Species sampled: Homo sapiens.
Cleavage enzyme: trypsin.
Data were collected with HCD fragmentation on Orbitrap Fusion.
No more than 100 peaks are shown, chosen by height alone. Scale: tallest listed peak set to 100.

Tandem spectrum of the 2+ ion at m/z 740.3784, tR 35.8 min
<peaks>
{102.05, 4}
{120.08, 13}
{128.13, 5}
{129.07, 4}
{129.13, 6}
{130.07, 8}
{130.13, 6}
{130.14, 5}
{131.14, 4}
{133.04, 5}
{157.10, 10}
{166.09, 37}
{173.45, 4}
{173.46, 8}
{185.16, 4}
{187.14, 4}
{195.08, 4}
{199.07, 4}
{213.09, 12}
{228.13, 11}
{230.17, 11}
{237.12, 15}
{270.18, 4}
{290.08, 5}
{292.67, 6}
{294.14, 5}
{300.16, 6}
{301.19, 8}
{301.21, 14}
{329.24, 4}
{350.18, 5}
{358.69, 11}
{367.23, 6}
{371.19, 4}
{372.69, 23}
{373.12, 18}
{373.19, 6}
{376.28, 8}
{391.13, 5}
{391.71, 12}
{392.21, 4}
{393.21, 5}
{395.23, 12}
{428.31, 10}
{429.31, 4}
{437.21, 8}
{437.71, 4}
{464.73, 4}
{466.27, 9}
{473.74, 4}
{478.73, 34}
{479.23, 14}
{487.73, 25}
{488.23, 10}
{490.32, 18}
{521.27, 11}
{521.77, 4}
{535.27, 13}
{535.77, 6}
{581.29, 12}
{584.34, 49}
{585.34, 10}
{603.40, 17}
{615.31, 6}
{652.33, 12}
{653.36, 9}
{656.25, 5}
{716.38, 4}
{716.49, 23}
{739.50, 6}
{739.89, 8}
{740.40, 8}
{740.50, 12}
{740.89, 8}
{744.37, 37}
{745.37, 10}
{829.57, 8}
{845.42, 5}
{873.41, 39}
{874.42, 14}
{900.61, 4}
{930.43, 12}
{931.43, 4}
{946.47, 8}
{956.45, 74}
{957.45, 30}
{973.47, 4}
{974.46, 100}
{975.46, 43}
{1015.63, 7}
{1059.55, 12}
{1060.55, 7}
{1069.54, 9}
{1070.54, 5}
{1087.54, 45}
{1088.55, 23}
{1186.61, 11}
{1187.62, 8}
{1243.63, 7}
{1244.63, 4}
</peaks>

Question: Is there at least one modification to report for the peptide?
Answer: Yes. To report: a TMT 6/10/11-plex tag on the N-terminus and carbamidomethylation on C4.

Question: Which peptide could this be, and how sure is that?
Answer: [TMT6plex]-APWC[Carbamidomethyl]ETIVGAF
Reliability: 0.99

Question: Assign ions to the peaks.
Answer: imm(E) at 102.05 | imm(F) at 120.08 | tag reporter at 128.13 | internal GA at 129.07 | tag reporter at 129.13 | tag reporter at 130.13 | tag reporter at 130.14 | tag reporter at 131.14 | imm(C(cam)) at 133.04 | internal VG at 157.10 | y1 at 166.09 | internal VGA at 228.13 | whole tag at 230.17 | y2 at 237.12 | internal IVG at 270.18 | internal C[Carbamidomethyl]E at 290.08 | y3 at 294.14 | b1 at 301.21 | internal C[Carbamidomethyl]ET-H2O at 373.12 | internal C[Carbamidomethyl]ET at 391.13 | y4 at 393.21 | b3 at 584.34 | b3+i at 585.34 | b4 at 744.37 | b4+i at 745.37 | a5 at 845.42 | b5 at 873.41 | b5+i at 874.42 | a6 at 946.47 | b6-H2O at 956.45 | b6-H2O+i at 957.45 | b6 at 974.46 | b6+i at 975.46 | a7 at 1059.55 | a7+i at 1060.55 | b7-H2O at 1069.54 | b7-H2O+i at 1070.54 | b7 at 1087.54 | b7+i at 1088.55 | b8 at 1186.61 | b8+i at 1187.62 | b9 at 1243.63 | b9+i at 1244.63

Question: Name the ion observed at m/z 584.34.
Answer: m/z 584.34: b3, the first 3 residues (APW), charge 1+.

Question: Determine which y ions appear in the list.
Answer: y1, y2, y3 and y4.